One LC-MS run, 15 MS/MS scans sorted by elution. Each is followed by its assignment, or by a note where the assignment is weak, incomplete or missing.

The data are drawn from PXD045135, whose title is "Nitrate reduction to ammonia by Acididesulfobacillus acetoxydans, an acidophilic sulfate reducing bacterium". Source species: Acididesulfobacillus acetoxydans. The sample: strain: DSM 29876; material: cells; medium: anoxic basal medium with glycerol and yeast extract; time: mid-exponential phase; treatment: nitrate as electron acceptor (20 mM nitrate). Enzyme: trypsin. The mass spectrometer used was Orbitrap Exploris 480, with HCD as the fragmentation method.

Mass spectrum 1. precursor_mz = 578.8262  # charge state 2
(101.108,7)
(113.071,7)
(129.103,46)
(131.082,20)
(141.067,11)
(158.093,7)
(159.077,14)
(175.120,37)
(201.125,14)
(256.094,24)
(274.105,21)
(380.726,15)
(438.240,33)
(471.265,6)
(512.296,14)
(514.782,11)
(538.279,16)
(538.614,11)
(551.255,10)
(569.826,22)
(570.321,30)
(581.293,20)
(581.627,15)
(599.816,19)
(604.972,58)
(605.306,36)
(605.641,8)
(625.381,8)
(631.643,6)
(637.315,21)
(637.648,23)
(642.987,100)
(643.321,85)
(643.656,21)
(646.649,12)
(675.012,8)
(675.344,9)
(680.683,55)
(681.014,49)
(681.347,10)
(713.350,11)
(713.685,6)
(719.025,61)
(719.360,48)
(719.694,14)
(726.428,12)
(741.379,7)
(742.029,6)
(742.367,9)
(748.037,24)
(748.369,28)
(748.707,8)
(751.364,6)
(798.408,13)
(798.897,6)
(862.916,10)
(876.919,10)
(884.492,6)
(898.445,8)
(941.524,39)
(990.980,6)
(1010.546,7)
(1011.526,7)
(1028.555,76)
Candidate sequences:
#1 KSGGTTISHLR (prob. 0.99)
PTMs: none
Formula: C48H85N17O16
Calculated monoisotopic mass: 1155.6360 Da
Mass error: +1.6 ppm
Order not shown by the fragments: G4-T5, S8-L10
What each peak is:
  175.120 y1
  512.296 y4
  625.381 y5
  726.428 y6
  884.492 y8
  941.524 y9
  471.265 y9^2+
  1028.555 y10
  514.782 y10^2+
  158.093 y1-NH3
  1010.546 y10-H2O
  1011.526 y10-NH3
  101.108 a1
  569.826 p-H2O^2+
  570.321 p-NH3^2+

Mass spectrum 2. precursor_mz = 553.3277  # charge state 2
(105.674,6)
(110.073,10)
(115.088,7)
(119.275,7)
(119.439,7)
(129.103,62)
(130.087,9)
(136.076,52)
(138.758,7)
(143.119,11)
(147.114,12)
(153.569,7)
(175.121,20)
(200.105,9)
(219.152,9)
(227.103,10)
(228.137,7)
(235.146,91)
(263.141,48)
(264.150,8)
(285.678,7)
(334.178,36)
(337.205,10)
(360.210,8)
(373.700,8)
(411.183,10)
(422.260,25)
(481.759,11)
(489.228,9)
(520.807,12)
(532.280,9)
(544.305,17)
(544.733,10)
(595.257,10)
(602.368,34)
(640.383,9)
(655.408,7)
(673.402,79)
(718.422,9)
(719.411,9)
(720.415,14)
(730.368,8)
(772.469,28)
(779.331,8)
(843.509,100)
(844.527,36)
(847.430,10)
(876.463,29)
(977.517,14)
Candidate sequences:
#1 YVAVAGKGGVGK (prob. 0.90)
PTMs: none
Formula: C50H84N14O14
Calculated monoisotopic mass: 1104.6291 Da
Mass error: +10.6 ppm
Order not shown by the fragments: Y1-V2, G6-G11
What each peak is:
  147.114 y1
  602.368 y7
  673.402 y8
  337.205 y8^2+
  772.469 y9
  843.509 y10
  422.260 y10^2+
  263.141 b2
  334.178 b3
  129.103 y1-H2O
  130.087 y1-NH3
  235.146 a2
  228.137 internal VAG
  136.076 imm. Y

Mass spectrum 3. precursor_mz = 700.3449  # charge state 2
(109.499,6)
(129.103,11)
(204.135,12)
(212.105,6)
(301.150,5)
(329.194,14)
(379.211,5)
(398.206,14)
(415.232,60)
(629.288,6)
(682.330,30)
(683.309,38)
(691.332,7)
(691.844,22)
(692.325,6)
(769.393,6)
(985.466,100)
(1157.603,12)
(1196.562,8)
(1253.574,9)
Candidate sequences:
#1 RGPEETVTDPNGK (prob. 0.90)
PTMs: none
Formula: C57H94N18O23
Calculated monoisotopic mass: 1398.6739 Da
Mass error: +0.9 ppm
Order not shown by the fragments: R1-V7, T8-D9, P10-N11
What each peak is:
  204.135 y2
  415.232 y4
  769.393 b7
  985.466 b9
  1196.562 b11
  1253.574 b12
  129.103 y1-H2O
  301.150 y3-NH3
  398.206 y4-NH3
  212.105 internal PN

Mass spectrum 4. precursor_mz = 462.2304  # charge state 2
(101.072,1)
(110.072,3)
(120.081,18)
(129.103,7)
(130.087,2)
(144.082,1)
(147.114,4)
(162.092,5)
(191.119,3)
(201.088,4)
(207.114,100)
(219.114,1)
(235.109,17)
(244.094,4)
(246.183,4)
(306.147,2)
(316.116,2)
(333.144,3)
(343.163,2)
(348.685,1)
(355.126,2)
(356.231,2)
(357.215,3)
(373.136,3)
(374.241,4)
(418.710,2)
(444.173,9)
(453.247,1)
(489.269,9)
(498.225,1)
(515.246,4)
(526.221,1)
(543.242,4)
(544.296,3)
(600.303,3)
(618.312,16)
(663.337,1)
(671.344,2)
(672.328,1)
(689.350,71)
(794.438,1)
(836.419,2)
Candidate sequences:
#1 SFAEDQVK (prob. 0.99)
PTMs: none
Formula: C40H62N10O15
Calculated monoisotopic mass: 922.4396 Da
Mass error: +7.2 ppm
Order not shown by the fragments: none
What each peak is:
  147.114 y1
  246.183 y2
  374.241 y3
  489.269 y4
  618.312 y5
  689.350 y6
  836.419 y7
  418.710 y7^2+
  235.109 b2
  306.147 b3
  129.103 y1-H2O
  130.087 y1-NH3
  356.231 y3-H2O
  357.215 y3-NH3
  600.303 y5-H2O
  671.344 y6-H2O
  672.328 y6-NH3
  207.114 a2
  191.119 internal FA-CO
  201.088 internal AE
  219.114 internal FA
  244.094 internal DQ
  316.116 internal AED
  343.163 internal DQV
  355.126 internal EDQ-H2O
  373.136 internal EDQ
  444.173 internal AEDQ
  101.072 imm. Q
  120.081 imm. F

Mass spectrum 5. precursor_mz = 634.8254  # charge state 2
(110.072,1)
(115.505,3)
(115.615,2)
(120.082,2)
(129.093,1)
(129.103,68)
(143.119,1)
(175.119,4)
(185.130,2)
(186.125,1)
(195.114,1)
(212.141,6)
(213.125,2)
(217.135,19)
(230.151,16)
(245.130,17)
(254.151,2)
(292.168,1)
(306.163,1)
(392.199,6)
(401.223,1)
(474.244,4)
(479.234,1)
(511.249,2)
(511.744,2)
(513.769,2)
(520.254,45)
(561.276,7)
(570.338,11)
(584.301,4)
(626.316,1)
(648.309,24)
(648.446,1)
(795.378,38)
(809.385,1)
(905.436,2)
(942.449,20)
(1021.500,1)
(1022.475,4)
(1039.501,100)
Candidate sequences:
#1 TKPFFSSGQNR (prob. 0.99)
PTMs: none
Formula: C56H85N17O17
Calculated monoisotopic mass: 1267.6309 Da
Mass error: +4.2 ppm
Order not shown by the fragments: G8-N10
What each peak is:
  175.119 y1
  474.244 y4
  561.276 y5
  648.309 y6
  795.378 y7
  942.449 y8
  1039.501 y9
  520.254 y9^2+
  584.301 y10^2+
  230.151 b2
  1022.475 y9-NH3
  511.249 y9-H2O^2+
  511.744 y9-NH3^2+
  212.141 b2-H2O
  213.125 b2-NH3
  626.316 p-NH3^2+
  217.135 internal PF-CO
  245.130 internal PF
  392.199 internal PFF
  479.234 internal PFFS
  120.082 imm. F

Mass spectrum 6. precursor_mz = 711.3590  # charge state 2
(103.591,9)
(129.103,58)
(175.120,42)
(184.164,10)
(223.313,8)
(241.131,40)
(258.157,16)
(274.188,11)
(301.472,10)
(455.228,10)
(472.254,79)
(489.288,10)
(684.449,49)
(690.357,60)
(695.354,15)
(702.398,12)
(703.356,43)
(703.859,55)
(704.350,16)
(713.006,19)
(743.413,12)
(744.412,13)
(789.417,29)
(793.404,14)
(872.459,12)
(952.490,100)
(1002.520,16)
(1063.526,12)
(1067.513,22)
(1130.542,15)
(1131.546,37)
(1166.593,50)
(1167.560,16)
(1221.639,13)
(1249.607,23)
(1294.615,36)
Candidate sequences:
#1 KYEEELQAQAGR (prob. 0.90)
PTMs: none
Formula: C60H96N18O22
Calculated monoisotopic mass: 1420.6947 Da
Mass error: +6.2 ppm
Order not shown by the fragments: K1-Y2, L6-G11
What each peak is:
  175.120 y1
  743.413 y7
  872.459 y8
  1130.542 y10

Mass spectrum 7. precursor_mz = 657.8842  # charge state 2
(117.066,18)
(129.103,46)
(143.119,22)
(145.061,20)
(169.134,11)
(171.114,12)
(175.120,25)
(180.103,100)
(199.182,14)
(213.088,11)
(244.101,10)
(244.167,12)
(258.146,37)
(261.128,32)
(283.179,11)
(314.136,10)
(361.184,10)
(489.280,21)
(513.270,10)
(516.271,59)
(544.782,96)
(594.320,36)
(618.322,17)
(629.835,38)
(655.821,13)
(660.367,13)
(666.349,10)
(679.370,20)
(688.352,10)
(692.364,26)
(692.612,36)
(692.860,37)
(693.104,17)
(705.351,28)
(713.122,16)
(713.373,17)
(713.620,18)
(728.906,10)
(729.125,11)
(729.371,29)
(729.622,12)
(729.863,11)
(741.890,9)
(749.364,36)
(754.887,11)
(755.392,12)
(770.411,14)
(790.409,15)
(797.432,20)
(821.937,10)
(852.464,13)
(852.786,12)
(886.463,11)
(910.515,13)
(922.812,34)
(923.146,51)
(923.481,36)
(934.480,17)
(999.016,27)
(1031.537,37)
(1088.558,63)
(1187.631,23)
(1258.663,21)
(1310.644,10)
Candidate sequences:
#1 KYLLHTVVADR (prob. 0.90)
PTMs: none
Formula: C60H99N17O16
Calculated monoisotopic mass: 1313.7456 Da
Mass error: +6.3 ppm
Order not shown by the fragments: K1-L3, T6-V8, A9-D10
What each peak is:
  175.120 y1
  361.184 y3
  660.367 y6
  797.432 y7
  910.515 y8
Apparently also in the isolation window: SGIIM(+15.99)PDTAKEKPQEGEVVAVGPGKMEKGER (5+), giving b2 145.061, b3 258.146, y4 489.280, y5 618.322, y6 749.364, y8 934.480, y9 1031.537, y10 1088.558, y11 1187.631, y12 1258.663

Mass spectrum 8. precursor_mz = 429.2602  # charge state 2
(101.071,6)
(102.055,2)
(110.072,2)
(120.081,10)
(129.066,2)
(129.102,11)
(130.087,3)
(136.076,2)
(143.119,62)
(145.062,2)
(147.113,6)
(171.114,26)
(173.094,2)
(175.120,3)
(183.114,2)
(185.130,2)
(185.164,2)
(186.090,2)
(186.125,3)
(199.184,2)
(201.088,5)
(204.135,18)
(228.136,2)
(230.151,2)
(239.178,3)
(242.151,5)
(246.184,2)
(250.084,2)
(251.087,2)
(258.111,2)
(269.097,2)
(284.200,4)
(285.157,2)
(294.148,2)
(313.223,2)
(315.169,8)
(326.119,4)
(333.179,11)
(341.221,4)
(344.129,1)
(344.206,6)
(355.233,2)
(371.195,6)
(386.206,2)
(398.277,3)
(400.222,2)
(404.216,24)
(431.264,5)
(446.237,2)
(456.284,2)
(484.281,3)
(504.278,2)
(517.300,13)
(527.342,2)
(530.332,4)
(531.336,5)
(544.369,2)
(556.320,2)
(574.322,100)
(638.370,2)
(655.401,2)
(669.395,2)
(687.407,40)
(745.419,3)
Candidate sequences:
#1 GLIGIAEGK (prob. 0.99)
PTMs: none
Formula: C38H68N10O12
Calculated monoisotopic mass: 856.5018 Da
Mass error: +4.7 ppm
Order not shown by the fragments: G1-L2
What each peak is:
  147.113 y1
  204.135 y2
  333.179 y3
  404.216 y4
  517.300 y5
  574.322 y6
  687.407 y7
  344.206 y7^2+
  171.114 b2
  284.200 b3
  341.221 b4
  129.102 y1-H2O
  130.087 y1-NH3
  186.125 y2-H2O
  315.169 y3-H2O
  386.206 y4-H2O
  669.395 y7-H2O
  143.119 a2
  313.223 a4
  173.094 internal AE-CO
  185.130 internal IA
  201.088 internal AE
  242.151 internal GIA
  258.111 internal AEG
  355.233 internal IGIA
  371.195 internal GIAE
  102.055 imm. E

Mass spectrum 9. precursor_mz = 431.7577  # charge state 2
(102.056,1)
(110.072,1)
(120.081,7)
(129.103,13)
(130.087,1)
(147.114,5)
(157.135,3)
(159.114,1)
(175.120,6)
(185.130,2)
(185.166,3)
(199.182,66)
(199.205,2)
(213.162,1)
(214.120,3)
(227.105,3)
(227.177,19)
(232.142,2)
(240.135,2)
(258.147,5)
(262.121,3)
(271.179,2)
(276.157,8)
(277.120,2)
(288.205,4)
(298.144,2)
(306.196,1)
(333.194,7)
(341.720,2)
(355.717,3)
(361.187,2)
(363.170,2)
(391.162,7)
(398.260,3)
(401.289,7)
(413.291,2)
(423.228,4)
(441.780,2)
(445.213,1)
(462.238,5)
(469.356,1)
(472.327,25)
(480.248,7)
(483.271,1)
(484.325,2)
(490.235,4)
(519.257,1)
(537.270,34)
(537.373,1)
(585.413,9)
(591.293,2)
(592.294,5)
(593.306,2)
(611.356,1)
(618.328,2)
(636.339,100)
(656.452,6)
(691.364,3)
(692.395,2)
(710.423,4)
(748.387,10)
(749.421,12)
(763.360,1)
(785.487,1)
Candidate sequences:
#1 LIVGGFEK (prob. 0.99)
PTMs: none
Formula: C41H67N9O11
Calculated monoisotopic mass: 861.4960 Da
Mass error: +5.6 ppm
Order not shown by the fragments: none
What each peak is:
  147.114 y1
  276.157 y2
  423.228 y3
  480.248 y4
  537.270 y5
  636.339 y6
  749.421 y7
  227.177 b2
  129.103 y1-H2O
  130.087 y1-NH3
  258.147 y2-H2O
  462.238 y4-H2O
  519.257 y5-H2O
  618.328 y6-H2O
  199.182 a2
  185.166 internal IV-CO
  213.162 internal IV
  214.120 internal VGG
  262.121 internal GGF
  277.120 internal FE
  361.187 internal VGGF
  391.162 internal GGFE
  102.056 imm. E
  120.081 imm. F
Apparently also in the isolation window: GKKVPEALAILR (3+), giving y1 175.120, y2 288.205, y3 401.289, b4 413.291, y4 472.327, y5 585.413, y6 656.452, b7 710.423, y7 785.487

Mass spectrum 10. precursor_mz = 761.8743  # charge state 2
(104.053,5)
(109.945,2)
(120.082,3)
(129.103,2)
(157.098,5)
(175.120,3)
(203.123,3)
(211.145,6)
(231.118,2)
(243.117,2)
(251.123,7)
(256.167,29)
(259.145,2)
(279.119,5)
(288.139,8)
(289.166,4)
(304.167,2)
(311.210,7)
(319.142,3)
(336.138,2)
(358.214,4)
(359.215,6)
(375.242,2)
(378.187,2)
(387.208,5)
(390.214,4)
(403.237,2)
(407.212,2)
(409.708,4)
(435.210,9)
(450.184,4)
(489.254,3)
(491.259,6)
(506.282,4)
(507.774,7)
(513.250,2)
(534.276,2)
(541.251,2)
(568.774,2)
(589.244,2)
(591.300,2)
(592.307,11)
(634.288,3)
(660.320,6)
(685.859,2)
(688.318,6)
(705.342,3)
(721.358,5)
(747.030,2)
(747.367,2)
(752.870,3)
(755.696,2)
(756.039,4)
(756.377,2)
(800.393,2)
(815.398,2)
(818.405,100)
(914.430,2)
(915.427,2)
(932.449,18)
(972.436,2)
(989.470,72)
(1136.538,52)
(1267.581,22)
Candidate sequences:
#1 VGVMFGNPETTTGGR (prob. 0.99)
PTMs: none
Formula: C64H103N19O22S
Calculated monoisotopic mass: 1521.7246 Da
Mass error: +6.2 ppm
Order not shown by the fragments: V1-G2
What each peak is:
  175.120 y1
  289.166 y3
  390.214 y4
  491.259 y5
  592.307 y6
  721.358 y7
  818.405 y8
  409.708 y8^2+
  932.449 y9
  989.470 y10
  1136.538 y11
  568.774 y11^2+
  1267.581 y12
  634.288 y12^2+
  157.098 b2
  256.167 b3
  387.208 b4
  534.276 b5
  591.300 b6
  705.342 b7
  800.393 y8-H2O
  914.430 y9-H2O
  915.427 y9-NH3
  972.436 y10-NH3
  688.318 b7-NH3
  129.103 a2
  359.215 a4
  506.282 a5
  752.870 p-H2O^2+
  203.123 internal VM-CO
  231.118 internal VM
  251.123 internal MF-CO
  279.119 internal MF
  288.139 internal GVM
  319.142 internal FGN
  336.138 internal MFG
  378.187 internal VMF
  435.210 internal GVMF
  450.184 internal MFGN
  104.053 imm. M
  120.082 imm. F

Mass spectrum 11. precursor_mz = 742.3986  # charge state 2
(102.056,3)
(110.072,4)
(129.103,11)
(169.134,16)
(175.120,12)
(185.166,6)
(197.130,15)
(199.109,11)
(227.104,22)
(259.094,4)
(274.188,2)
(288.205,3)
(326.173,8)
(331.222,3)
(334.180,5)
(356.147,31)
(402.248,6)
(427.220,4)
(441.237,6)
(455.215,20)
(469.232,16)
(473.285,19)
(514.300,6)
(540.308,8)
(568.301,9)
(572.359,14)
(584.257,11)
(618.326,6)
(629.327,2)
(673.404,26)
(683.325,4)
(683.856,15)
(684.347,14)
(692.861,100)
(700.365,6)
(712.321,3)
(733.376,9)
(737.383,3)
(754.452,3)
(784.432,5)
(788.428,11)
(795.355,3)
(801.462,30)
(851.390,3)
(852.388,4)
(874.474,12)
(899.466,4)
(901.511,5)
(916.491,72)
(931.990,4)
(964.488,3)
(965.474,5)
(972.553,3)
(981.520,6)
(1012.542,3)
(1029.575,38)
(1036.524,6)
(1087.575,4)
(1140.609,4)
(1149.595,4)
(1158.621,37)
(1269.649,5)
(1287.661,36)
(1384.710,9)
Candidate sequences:
#1 VPEEIDQTVANLR (prob. 0.99)
PTMs: none
Formula: C63H106N18O23
Calculated monoisotopic mass: 1482.7678 Da
Mass error: +10.0 ppm
Order not shown by the fragments: none
What each peak is:
  175.120 y1
  288.205 y2
  402.248 y3
  473.285 y4
  572.359 y5
  673.404 y6
  801.462 y7
  916.491 y8
  1029.575 y9
  1158.621 y10
  1287.661 y11
  1384.710 y12
  692.861 y12^2+
  197.130 b2
  326.173 b3
  455.215 b4
  568.301 b5
  683.325 b6
  784.432 y7-NH3
  899.466 y8-NH3
  1012.542 y9-NH3
  1140.609 y10-H2O
  1269.649 y11-H2O
  683.856 y12-H2O^2+
  684.347 y12-NH3^2+
  169.134 a2
  427.220 a4
  540.308 a5
  199.109 internal PE-CO
  227.104 internal PE
  259.094 internal EE
  356.147 internal PEE
  469.232 internal PEEI
  584.257 internal PEEID
  712.321 internal PEEIDQ
  102.056 imm. E

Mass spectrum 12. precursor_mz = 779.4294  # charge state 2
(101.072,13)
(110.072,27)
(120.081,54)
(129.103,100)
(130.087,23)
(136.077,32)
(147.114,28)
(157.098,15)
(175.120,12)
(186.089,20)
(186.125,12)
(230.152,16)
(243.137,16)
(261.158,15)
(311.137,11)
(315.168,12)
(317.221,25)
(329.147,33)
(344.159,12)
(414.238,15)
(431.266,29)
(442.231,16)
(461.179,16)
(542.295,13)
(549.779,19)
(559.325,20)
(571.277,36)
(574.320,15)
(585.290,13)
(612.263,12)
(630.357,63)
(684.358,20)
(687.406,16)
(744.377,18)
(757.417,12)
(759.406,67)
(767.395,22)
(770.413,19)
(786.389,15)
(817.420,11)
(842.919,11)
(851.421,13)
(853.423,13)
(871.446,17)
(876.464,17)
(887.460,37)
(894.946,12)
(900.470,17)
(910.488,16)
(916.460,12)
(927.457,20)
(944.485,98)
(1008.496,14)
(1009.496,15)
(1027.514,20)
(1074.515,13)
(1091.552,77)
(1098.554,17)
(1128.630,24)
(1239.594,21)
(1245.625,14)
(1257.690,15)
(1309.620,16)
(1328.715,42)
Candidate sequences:
#1 TKAEAEQIIAELNK (prob. 0.99)
PTMs: none
Formula: C67H116N18O24
Calculated monoisotopic mass: 1556.8410 Da
Mass error: +2.1 ppm
Order not shown by the fragments: T1-K2, A5-I8, A10-L12
What each peak is:
  147.114 y1
  261.158 y2
  574.320 y5
  687.406 y6
  1128.630 y10
  1257.690 y11
  1328.715 y12
  230.152 b2
  871.446 b8
  129.103 y1-H2O
  130.087 y1-NH3
  770.413 p-H2O^2+
  101.072 imm. Q
Apparently also in the isolation window: VGGDLELTGGQAM(+15.99)FGQEAQNGIK (3+), giving b2 157.098, y3 317.221, b4 329.147, y4 431.266, b5 442.231, y5 559.325, b6 571.277, y6 630.357, b7 684.358, y7 759.406, y8 887.460, y9 944.485, b11 1027.514, y10 1091.552, b12 1098.554

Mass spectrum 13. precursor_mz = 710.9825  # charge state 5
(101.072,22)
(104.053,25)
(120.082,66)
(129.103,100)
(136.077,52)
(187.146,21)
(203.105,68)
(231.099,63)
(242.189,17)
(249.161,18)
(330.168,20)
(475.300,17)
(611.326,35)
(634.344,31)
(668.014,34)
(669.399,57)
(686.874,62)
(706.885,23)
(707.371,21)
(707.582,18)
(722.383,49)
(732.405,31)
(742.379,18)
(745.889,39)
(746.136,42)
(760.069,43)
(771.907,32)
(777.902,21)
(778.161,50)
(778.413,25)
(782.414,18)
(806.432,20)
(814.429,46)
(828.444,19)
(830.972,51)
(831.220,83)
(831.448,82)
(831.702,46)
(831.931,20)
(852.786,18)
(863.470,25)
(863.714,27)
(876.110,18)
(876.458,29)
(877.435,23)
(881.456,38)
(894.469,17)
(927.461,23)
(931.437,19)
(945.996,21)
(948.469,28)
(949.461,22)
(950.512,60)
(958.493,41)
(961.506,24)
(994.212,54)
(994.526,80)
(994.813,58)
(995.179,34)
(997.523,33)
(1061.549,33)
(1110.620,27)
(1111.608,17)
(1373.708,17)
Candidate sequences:
#1 TEVIKPEEALYLFQKTEDEEKAEELLKTAR (prob. 0.90)
PTMs: none
Formula: C158H256N38O54
Calculated monoisotopic mass: 3549.8454 Da
Mass error: +8.6 ppm
Order not shown by the fragments: T1-E2, I4-A9, F13-Q14, T16-L26, K27-R30
What each peak is:
  475.300 y4
  881.456 y15^2+
  722.383 y18^3+
  760.069 y19^3+
  814.429 y20^3+
  231.099 b2
  330.168 b3
  997.523 b9
  1110.620 b10
  831.448 b14^2+
  203.105 a2
  707.371 p-H2O^5+
  707.582 p-NH3^5+
  101.072 imm. Q
  120.082 imm. F
  136.077 imm. Y

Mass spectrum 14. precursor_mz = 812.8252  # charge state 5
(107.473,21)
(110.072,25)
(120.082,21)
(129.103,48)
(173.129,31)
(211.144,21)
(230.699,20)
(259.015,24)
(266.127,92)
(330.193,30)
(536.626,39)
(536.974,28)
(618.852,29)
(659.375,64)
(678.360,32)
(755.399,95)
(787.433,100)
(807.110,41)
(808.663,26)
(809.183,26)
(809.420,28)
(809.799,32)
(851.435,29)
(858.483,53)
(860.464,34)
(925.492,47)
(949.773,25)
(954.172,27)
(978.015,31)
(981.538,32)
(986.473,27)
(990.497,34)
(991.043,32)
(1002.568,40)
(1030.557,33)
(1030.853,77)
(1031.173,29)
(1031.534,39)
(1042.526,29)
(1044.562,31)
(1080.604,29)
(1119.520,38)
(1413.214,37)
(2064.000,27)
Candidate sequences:
#1 HQPVARPHSLLTGDPLELKWGPNWEDDLAGAPETGKK (prob. 0.60)
What each peak is:
  659.375 y6
  330.193 y6^2+
  787.433 y8
  858.483 y9
  266.127 b2
  618.852 b11^2+
  755.399 b14^2+
  860.464 b16^2+
  981.538 b18^2+
  129.103 y1-H2O
  809.420 p-NH3^5+
  110.072 imm. H

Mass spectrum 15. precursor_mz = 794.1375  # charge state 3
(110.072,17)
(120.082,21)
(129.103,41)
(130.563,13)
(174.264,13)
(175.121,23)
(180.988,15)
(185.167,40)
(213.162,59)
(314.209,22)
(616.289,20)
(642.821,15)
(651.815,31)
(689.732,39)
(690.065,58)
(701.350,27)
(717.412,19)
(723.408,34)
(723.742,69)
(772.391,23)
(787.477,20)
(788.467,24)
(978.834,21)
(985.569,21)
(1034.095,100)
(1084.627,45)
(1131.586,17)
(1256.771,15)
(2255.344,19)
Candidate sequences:
#1 VLTPEEVVEKLEKVTLADVLR (prob. 0.90)
PTMs: none
Formula: C107H186N26O34
Calculated monoisotopic mass: 2379.3625 Da
Mass error: +11.8 ppm
Order not shown by the fragments: V1-L2, E5-K10, L11-V14, T15-L20
What each peak is:
  175.121 y1
  787.477 y7
  1256.771 y11
  985.569 y17^2+
  1034.095 y18^2+
  689.732 y18^3+
  1084.627 y19^2+
  213.162 b2
  314.209 b3
  185.167 a2
  788.467 p-NH3^3+
  690.065 y18^3+ isotope